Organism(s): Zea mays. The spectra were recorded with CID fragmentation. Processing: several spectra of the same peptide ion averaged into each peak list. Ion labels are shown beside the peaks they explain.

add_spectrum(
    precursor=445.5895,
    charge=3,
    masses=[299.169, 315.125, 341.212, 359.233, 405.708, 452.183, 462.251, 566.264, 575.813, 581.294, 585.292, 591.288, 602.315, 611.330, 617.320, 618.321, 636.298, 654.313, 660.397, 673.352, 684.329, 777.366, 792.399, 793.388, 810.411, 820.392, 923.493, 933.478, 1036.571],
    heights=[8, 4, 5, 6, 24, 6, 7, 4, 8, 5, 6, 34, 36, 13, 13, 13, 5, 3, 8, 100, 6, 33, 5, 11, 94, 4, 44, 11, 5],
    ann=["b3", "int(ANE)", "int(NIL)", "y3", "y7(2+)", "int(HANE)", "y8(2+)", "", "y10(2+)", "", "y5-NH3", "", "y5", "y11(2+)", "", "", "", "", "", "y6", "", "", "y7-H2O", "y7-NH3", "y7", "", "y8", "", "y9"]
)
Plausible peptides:
1. LANILHANELAR	99%
PTMs: none
Elemental formula: C58H99N19O17
Theoretical neutral mass: 1333.7466 Da
Backbone bonds with an ion: 8 of 11